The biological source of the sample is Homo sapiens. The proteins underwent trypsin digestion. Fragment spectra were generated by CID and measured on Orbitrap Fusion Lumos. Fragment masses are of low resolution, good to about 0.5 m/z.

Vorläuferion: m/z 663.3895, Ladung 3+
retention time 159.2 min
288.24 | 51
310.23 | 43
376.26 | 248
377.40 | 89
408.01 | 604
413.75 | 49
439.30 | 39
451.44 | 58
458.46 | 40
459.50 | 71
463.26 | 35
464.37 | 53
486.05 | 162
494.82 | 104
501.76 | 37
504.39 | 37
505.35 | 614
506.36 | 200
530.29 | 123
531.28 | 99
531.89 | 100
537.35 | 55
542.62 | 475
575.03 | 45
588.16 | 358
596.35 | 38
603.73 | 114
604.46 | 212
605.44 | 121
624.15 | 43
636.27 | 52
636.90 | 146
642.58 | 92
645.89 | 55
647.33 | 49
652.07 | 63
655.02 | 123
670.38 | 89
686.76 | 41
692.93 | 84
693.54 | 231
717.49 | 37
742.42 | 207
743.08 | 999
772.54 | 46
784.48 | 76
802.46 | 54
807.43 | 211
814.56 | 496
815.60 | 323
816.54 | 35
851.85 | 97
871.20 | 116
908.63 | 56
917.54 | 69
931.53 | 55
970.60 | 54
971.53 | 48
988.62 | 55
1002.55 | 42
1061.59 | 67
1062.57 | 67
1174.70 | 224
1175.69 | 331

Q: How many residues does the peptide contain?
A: Peptide length = 13 residues.

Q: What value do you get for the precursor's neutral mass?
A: 1987.147 Da, from (m/z − 1.00728) × 3.

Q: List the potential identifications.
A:
1. [TMT6plex]-QTLTVEC[Carbamidomethyl]LPLVEK[TMT6plex]: 99%

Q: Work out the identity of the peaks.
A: 376.26 = y1, 377.40 = y1 iso1, 408.01 = y5++, 451.44 = b6++, 464.37 = y6++, 505.35 = y2, 506.36 = y2 iso1, 588.16 = b8++, 604.46 = y3, 692.93 = b10++, 717.49 = y4, 742.42 = b11++, 772.54 = b5, 814.56 = y5, 815.60 = y5 iso1, 1061.59 = b7, 1174.70 = b8

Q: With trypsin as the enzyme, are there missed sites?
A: No, none.